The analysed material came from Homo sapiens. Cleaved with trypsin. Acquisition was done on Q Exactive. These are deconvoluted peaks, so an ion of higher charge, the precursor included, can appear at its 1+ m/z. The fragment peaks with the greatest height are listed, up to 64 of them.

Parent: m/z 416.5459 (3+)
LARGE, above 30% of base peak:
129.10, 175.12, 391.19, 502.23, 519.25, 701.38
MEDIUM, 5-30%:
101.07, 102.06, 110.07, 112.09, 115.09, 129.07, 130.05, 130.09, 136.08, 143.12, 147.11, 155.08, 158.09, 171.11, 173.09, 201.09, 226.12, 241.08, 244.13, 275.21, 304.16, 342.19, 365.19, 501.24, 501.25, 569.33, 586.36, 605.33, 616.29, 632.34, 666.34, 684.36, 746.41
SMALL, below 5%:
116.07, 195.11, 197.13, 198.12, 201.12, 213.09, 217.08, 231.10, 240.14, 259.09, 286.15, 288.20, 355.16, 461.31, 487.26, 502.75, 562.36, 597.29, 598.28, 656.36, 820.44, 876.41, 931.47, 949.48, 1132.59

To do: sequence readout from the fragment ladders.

The precursor is at m/z 416.5459, its charge is 3+, and its neutral mass is 1246.616 Da.

The y series goes from the C-terminus, and its starting value is water plus a proton (19.018):
y1 175.12: +156.10 = R
y2 304.16: +129.04 = E
y3 391.19: +87.03 = S
y4 519.25: +128.06 = Q
y5 632.34: +113.09 = L/I
y7 876.41: +244.07 = perhaps D + E, or M(+15.99) + P (order unknown)
y9 1132.59: +256.18 = a mass that would fit K + K
Whole peptide (MH+) minus the last y ion: 115.03 = a mass that would fit D

b series, read from the N-terminus, beginning at a proton (1.007):
b2 244.13: +243.12 = perhaps D + K, or R + S (order unknown)
b4 487.26: +243.13 = perhaps D + K, or R + S (order unknown)
b5 616.29: +129.03 = E

Given the precursor mass, the b ion at 244.13 and the y ion at 1132.59 break bonds that are 128.09 apart: K
Given the precursor mass, the b ion at 244.13 and the y ion at 876.41 break bonds that are 128.09 apart: K
Given the precursor mass, the b ion at 487.26 and the y ion at 876.41 break bonds that are 115.04 apart: D

Putting the steps together: [gap 115.03]KKDELQSER. This is not a full sequence. L stands for leucine or isoleucine, which have the same mass.

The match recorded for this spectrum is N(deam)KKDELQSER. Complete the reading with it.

N(deam) accounts for the 115.03 gap (calc. 115.027).
Peptide mass: 1246.615 Da (calculated).

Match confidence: 0.95
Labelled peaks:
- 101.07: immonium Q
- 102.06: immonium E
- 112.09: immonium R-NH3
- 158.09: y1-NH3
- 175.12: y1
- 226.12: b2-H2O
- 244.13: b2
- 286.15: y2-H2O
- 304.16: y2
- 365.19: b6^2
- 391.19: y3
- 487.26: b4
- 501.24: y4-H2O
- 502.23: y4-NH3
- 502.75: y8^2
- 519.25: y4
- 598.28: b5-H2O
- 616.29: b5
- 632.34: y5
- 876.41: y7
- 1132.59: y9